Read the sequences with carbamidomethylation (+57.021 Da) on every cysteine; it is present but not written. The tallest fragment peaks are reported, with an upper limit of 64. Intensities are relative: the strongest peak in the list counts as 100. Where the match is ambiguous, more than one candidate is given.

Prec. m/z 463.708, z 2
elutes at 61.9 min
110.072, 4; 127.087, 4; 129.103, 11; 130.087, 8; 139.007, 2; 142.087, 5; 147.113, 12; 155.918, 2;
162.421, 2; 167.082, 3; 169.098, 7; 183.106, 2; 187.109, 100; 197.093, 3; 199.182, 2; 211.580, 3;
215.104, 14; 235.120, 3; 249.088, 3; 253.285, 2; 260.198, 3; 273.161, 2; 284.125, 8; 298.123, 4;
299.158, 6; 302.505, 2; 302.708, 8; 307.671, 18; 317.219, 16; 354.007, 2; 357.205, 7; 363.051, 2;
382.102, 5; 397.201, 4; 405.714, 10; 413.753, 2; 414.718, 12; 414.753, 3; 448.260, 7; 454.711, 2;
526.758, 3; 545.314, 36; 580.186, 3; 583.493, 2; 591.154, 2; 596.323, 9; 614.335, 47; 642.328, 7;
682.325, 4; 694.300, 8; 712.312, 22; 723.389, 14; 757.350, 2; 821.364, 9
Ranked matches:
#1 DVS(ph)PMGLK - 99%
Molecular formula: C36H64N9O15PS
Theoretical neutral mass: 925.3980 Da
Backbone bonds with an ion: 6 of 7
Protein match: Voltage-dependent calcium channel gamma-4 subunit (CACNG4, Q9UBN1)
Residues the ladder does not order: D1-V2
Explained peaks: y1 147.113 | y2 260.198 | y3 317.219 | y4 448.260 | y5 545.314 | y5++ 273.161 | y6 712.312 | b2 215.104 | b3 382.102 | y1-H2O 129.103 | y1-NH3 130.087 | y6-H3PO4 614.335 | y6-H2O 694.300 | y6-H3PO4++ 307.671 | y7-H3PO4++ 357.205 | b2-H2O 197.093 | b3-H3PO4 284.125 | b7-H3PO4 682.325 | a2 187.109 | precursor-H3PO4++ 414.718

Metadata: In terms of species, the sample is from Homo sapiens. Sample details: material: brain tissue, perirhinal cortex; clinical group: Alzheimer's disease (Braak stage III-IV); extract: Fe(III)-IMAC phosphopeptide enrichment. The proteins were cleaved with trypsin. Tandem mass spectra were obtained on Q Exactive HF by means of HCD fragmentation.